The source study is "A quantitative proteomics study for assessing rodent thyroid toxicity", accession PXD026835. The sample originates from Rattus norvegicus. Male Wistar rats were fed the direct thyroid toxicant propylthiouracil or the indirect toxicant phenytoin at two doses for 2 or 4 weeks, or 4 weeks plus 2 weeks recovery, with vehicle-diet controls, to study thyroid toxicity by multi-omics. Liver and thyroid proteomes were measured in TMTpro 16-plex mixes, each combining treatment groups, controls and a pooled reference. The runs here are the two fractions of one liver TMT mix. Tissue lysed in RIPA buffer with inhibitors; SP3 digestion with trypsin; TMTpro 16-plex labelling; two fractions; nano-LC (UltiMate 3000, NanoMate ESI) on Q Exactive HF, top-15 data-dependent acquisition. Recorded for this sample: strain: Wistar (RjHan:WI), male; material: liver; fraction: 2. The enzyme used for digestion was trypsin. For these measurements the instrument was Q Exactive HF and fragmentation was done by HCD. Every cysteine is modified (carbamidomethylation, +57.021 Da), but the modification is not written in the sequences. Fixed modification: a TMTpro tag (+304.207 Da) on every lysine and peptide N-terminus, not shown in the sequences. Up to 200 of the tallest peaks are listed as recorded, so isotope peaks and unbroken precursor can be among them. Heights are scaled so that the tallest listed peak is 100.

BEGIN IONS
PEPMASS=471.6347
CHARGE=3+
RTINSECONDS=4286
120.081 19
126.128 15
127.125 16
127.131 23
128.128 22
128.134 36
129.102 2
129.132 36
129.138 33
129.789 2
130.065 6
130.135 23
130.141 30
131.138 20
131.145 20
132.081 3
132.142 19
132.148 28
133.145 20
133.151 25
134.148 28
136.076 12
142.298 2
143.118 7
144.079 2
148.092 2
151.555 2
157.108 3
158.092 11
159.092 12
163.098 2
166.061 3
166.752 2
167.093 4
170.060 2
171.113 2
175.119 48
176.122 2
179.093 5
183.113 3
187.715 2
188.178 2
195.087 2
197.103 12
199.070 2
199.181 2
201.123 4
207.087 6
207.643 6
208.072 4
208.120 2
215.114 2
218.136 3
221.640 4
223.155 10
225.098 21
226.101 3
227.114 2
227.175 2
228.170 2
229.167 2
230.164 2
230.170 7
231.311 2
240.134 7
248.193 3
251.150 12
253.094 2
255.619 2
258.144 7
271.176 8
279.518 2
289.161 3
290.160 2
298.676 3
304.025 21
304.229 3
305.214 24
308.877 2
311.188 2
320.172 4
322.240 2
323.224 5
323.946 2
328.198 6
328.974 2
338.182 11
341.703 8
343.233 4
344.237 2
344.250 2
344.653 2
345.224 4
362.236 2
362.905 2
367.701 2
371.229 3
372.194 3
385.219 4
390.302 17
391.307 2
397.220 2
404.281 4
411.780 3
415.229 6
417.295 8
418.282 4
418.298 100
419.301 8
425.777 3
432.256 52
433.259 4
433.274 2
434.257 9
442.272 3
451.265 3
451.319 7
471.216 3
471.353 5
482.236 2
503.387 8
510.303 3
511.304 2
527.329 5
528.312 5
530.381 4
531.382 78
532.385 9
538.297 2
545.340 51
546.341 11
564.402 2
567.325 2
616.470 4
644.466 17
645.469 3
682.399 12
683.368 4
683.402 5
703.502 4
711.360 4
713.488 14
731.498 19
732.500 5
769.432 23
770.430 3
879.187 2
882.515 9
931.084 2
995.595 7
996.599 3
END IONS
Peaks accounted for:
  175.119 y1
  345.224 y3
  432.256 y4
  545.340 y5
  682.399 y6
  341.703 y6^2+
  769.432 y7
  385.219 y7^2+
  882.515 y8
  995.595 y9
  418.298 b1
  531.382 b2
  644.466 b3
  731.498 b4
  157.108 y1-H2O
  158.092 y1-NH3
  271.176 y2-NH3
  328.198 y3-NH3
  415.229 y4-NH3
  208.120 y4-NH3^2+
  527.329 y5-H2O
  528.312 y5-NH3
  713.488 b4-H2O
  425.777 b5-H2O^2+
  390.302 a1
  503.387 a2
  616.470 a3
  703.502 a4
  143.118 int(GI-CO)
  171.113 int(GI)
  183.113 int(IS-H2O)
  197.103 int(SH-CO)
  199.181 int(LI-CO)
  201.123 int(IS)
  207.087 int(SH-H2O)
  223.155 int(HL-CO)
  225.098 int(SH)
  227.175 int(LI)
  240.134 int(LSG-H2O)
  251.150 int(HL)
  258.144 int(LSG)
  320.172 int(ISH-H2O)
  338.182 int(ISH)
  371.229 int(LSGI)
  451.265 int(LISH)
  305.214 cleaved tag
  126.128 tag reporter
  127.125 tag reporter
  127.131 tag reporter
  128.128 tag reporter
  128.134 tag reporter
  129.132 tag reporter
  129.138 tag reporter
  130.135 tag reporter
  130.141 tag reporter
  131.138 tag reporter
  131.145 tag reporter
  132.142 tag reporter
  132.148 tag reporter
  133.145 tag reporter
  133.151 tag reporter
  134.148 tag reporter
  176.122 y1 13C
  226.101 int(SH) 13C
  391.307 a1 13C
  419.301 b1 13C
  433.259 y4 13C
  532.385 b2 13C
  546.341 y5 13C
  645.469 b3 13C
  683.402 y6 13C
  732.500 b4 13C
  770.430 y7 13C
  996.599 y9 13C
Match: LLISHLSGIR 99%
Molecular formula: C58[13C]7H114N16[15N]2O16
Calculated monoisotopic mass: 1411.8836 Da
Bonds covered: 8 of 9
Species: Rattus norvegicus